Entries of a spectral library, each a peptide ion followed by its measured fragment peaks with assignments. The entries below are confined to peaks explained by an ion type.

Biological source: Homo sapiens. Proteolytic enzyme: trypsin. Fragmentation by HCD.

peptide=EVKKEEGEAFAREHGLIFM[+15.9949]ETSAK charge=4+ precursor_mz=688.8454
120.0807 29 <immonium F>
129.1024 100 <y1-H2O>
130.0865 18 <y1-NH3>
147.1130 34 <y1>
201.1237 50 <a2>
218.1502 17 <y2>
305.1825 23 <y3>
383.1919 13 <b10³⁺>
406.2302 24 <y4>
415.1924 24 <y7²⁺>
535.2721 29 <y5>
566.6133 42 <b15³⁺>
604.3088 15 <b16³⁺>
604.6432 19 <b16³⁺ iso1>
618.3097 32 <y6-CH4SO>
682.3090 44 <y6>
684.3456 17 <precursor-H2O⁴⁺>
684.5952 23 <precursor-NH3⁴⁺>
684.8441 20 <precursor-NH3⁴⁺ iso1>
765.3791 55 <y7-CH4SO>
799.3898 13 <y21³⁺>
829.3762 79 <y7>
840.4110 36 <b15-H2O²⁺>
844.9435 11 <y15-CH4SO²⁺>
849.4160 40 <b15²⁺>
876.9391 17 <y15²⁺>
878.4646 23 <y8-CH4SO>
896.9532 41 <b16-H2O²⁺>
905.9579 36 <b16²⁺>
912.4637 17 <y16²⁺>
942.4608 31 <y8>
953.4987 20 <b17-H2O²⁺>
How sure: 99%

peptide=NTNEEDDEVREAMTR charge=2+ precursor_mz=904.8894
112.0873 12 <immonium R-NH3>
158.0924 15 <y1-NH3>
175.1190 78 <y1>
188.1030 22 <a2>
198.0873 16 <b2-H2O>
199.0712 16 <b2-NH3>
216.0980 54 <b2>
244.0930 19 <internal-NE>
245.0778 10 <internal-ED>
259.1381 18 <y2-NH3>
276.1674 18 <y2>
390.1816 9 <y3-NH3>
407.2062 16 <y3>
431.7315 69 <y7²⁺>
459.1834 11 <b4>
478.2455 54 <y4>
487.2466 20 <y8-H2O²⁺>
496.2532 97 <y8²⁺>
553.7670 100 <y9²⁺>
589.2775 11 <y5-H2O>
607.2869 42 <y5>
611.2767 27 <y10²⁺>
675.8008 26 <y11²⁺>
740.3241 9 <y12²⁺>
746.3603 35 <y6-NH3>
845.4257 16 <y7-NH3>
847.8679 9 <y14²⁺>
862.4623 9 <y7>
895.8904 26 <precursor-H2O²⁺>
896.3782 88 <precursor-NH3²⁺>
974.4759 12 <y8-NH3>
1089.4962 13 <y9-NH3>
1204.5248 22 <y10-NH3>
1333.5575 11 <y11-NH3>
How sure: 99%